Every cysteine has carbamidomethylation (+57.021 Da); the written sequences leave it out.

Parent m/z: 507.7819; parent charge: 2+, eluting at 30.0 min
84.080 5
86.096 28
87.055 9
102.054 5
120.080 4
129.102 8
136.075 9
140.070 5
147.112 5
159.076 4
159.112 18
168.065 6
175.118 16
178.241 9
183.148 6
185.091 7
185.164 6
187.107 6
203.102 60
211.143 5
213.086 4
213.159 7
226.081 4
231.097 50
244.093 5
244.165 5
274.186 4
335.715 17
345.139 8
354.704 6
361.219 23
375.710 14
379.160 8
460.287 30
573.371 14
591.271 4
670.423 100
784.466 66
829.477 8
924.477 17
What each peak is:
imm. L/I: 86.096
imm. N: 87.055
imm. E: 102.054
internal VS-CO: 159.112
y1: 175.118
internal PL-CO: 183.148
internal LV-CO: 185.164
internal VS: 187.107
a2: 203.102
internal PL: 211.143
b2-H2O: 213.086
internal LV: 213.159
internal EN-H2O: 226.081
b2: 231.097
internal EN: 244.093
y2: 274.186
y6^2: 335.715
b3: 345.139
y3: 361.219
y4: 460.287
y5: 573.371
y6: 670.423
y7: 784.466
Candidate: TENPLVSVR
Assignment confidence: 99%
Modified residues: none | Calculated mass: 1013.5506 Da | Explained intensity: 80% | Bond coverage: 7 of 8 | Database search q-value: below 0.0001 | Order not shown by the fragments: T1-E2

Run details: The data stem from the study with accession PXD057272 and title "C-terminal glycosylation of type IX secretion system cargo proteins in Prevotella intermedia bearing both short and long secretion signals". Origin (species): Prevotella intermedia ATCC 25611 = DSM 20706. Digested with trypsin. Acquisition instrument: Orbitrap Fusion Lumos.